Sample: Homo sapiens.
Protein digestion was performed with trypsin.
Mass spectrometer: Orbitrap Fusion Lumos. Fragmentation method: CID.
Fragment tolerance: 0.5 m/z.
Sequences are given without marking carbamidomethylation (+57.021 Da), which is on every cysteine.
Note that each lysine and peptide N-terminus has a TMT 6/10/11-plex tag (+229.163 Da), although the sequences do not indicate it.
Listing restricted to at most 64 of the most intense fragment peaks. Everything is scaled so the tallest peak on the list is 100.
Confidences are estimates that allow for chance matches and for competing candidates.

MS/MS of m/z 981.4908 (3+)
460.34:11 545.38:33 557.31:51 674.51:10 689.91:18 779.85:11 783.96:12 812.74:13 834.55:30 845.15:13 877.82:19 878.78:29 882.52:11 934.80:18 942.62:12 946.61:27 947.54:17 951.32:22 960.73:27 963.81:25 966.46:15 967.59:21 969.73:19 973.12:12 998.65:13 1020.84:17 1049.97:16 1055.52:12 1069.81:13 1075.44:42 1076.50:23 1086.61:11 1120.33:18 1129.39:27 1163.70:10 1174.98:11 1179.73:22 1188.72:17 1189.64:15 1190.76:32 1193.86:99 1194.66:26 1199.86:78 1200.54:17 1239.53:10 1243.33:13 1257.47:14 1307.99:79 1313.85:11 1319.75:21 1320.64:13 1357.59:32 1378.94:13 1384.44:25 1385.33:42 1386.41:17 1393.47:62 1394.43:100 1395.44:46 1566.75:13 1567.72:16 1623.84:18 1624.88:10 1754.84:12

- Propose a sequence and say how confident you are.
  1) VTDECIQIMGGMGFMKEPGVER - 99%

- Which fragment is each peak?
  460.34 y_4, 557.31 y_5 +P, 1378.94 y_10, 689.91 y_10 2+, 1566.75 y_12 +GM, 783.96 y_12 2+, 1623.84 y_13 +G, 812.74 y_13 2+, 1754.84 y_14 +M, 877.82 y_14 2+, 934.80 y_15 2+ +I, 998.65 y_16 2+ +Q, 1055.52 y_17 2+ +I, 1199.86 y_19 2+ +EC, 1257.47 y_20 2+ +D, 1307.99 y_21 2+ +T, 545.38 b_3 +VTD, 674.51 b_4 +E, 834.55 b_5 +C, 1075.44 b_7 +IQ, 1188.72 b_8 +I, 1319.75 b_9 +M, 1129.39 b_16 2+, 1193.86 b_17 2+ +E, 1190.76 y_19-H2O 2+, 1120.33 b_16-H2O 2+, 1076.50 b_7 M+1, 1189.64 b_8 M+1, 1320.64 b_9 M+1, 1624.88 y_13 M+1

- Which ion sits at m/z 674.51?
  mz=674.51; ion=b_4; description=the first 4 residues (VTDE), charge 1+

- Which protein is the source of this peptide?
  Very long-chain specific acyl-CoA dehydrogenase, mitochondrial (ACADVL, P49748), residues 429 to 450.

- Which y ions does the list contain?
  y4, y5, y10, y12, y13, y14, y15, y16, y17, y19, y20 and y21.

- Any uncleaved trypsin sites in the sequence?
  The enzyme failed to cut after K16, giving a count of 1.